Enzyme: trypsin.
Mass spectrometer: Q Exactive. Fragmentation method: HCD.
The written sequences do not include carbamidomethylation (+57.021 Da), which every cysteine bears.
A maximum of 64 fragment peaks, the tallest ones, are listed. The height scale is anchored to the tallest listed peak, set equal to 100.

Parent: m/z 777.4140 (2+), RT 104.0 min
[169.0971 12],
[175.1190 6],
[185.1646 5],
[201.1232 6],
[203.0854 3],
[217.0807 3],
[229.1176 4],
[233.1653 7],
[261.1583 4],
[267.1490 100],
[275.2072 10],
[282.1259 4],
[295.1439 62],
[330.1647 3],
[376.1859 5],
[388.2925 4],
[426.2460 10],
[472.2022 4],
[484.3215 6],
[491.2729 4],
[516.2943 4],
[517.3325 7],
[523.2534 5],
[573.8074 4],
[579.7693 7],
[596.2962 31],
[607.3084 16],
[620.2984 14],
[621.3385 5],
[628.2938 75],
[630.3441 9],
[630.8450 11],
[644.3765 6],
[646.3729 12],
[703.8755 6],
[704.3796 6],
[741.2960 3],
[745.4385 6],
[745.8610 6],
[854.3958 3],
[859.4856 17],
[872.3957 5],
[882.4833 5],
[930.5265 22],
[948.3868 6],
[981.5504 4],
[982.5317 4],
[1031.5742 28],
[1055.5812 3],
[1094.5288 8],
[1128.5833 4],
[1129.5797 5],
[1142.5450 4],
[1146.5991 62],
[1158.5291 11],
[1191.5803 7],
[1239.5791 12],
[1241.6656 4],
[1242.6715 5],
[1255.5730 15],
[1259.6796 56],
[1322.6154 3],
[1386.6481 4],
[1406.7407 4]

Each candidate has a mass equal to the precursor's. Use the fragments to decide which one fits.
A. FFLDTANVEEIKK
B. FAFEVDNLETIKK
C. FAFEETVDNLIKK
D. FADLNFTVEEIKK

Which one? A, FFLDTANVEEIKK.

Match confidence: almost certain
Ion assignments:
275.2072	y2
388.2925	y3
517.3325	y4
646.3729	y5
745.4385	y6
859.4856	y7
930.5265	y8
1031.5742	y9
516.2943	y9^2
1146.5991	y10
573.8074	y10^2
1259.6796	y11
630.3441	y11^2
1406.7407	y12
703.8755	y12^2
295.1439	b2
523.2534	b4
1128.5833	y10-H2O
1129.5797	y10-NH3
1241.6656	y11-H2O
1242.6715	y11-NH3
621.3385	y11-H2O^2
267.1490	a2
201.1232	int. LD-CO
217.0807	int. DT
229.1176	int. LD
233.1653	int. FL-CO
261.1583	int. FL
330.1647	int. LDT
376.1859	int. FLD
472.2022	int. NVEE
630.8450	y11^2+i
704.3796	y12^2+i
Probably mixed in: APMPPIDM[+15.9949]EMPPGR [z=2] - b2 169.0971, y1 175.1190, y4 426.2460, y8 948.3868, y10 1158.5291, y11 1255.5730